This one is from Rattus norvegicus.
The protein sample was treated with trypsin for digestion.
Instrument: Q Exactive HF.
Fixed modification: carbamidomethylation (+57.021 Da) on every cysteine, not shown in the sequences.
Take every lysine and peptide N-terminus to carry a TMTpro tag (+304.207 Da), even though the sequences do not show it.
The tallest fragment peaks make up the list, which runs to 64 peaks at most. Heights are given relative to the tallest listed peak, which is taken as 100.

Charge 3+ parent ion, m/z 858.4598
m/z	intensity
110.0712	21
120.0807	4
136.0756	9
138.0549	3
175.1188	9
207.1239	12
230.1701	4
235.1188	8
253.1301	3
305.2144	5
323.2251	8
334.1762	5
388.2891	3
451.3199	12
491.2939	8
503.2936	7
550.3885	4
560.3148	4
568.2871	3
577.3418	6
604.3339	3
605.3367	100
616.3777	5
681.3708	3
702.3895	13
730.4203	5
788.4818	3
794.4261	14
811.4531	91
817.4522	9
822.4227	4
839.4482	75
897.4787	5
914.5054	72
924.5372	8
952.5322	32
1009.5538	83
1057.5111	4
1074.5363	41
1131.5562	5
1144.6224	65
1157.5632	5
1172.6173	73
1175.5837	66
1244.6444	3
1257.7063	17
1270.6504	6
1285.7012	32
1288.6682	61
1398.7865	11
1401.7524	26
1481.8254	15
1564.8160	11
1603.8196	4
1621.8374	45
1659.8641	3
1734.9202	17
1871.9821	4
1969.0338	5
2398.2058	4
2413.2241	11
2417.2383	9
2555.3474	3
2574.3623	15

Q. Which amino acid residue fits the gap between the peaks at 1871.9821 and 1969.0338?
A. The gap amounts to 97.0517; the matching residue is proline (P) at residue mass 97.0528.

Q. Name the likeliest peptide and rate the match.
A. WNPHLGYILTCPSNLGTGLR, 99%

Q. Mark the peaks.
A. 110.07 -> H immonium, 136.08 -> Y immonium, 175.12 -> y1+, 207.12 -> int(PH-CO), 235.12 -> int(PH), 305.21 -> tag ion, 334.18 -> int(LGY), 491.29 -> b1+, 503.29 -> y5+, 568.29 -> int(PHLGY), 577.34 -> a2+, 605.34 -> b2+, 616.38 -> y6+, 681.37 -> int(PHLGYI), 702.39 -> b3+, 730.42 -> y7+, 811.45 -> a4+, 817.45 -> y8+, 822.42 -> b4-NH3+, 839.45 -> b4+, 897.48 -> y9-NH3+, 914.51 -> y9+, 924.54 -> a5+, 952.53 -> b5+, 1009.55 -> b6+, 1057.51 -> y10-NH3+, 1074.54 -> y10+, 1144.62 -> a7+, 1157.56 -> y11-H2O+, 1172.62 -> b7+, 1175.58 -> y11+, 1257.71 -> a8+, 1270.65 -> y12-H2O+, 1285.70 -> b8+, 1288.67 -> y12+, 1398.79 -> b9+, 1401.75 -> y13+, 1481.83 -> b10-H2O+, 1564.82 -> y14+, 1603.82 -> y15-H2O+, 1621.84 -> y15+, 1659.86 -> b11+, 1734.92 -> y16+, 1871.98 -> y17+, 1969.03 -> y18+

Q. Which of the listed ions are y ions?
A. y1, y5, y6, y7, y8, y9, y10, y11, y12, y13, y14, y15, y16, y17 and y18.

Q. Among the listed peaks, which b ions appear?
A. b1, b2, b3, b4, b5, b6, b7, b8, b9 and b11.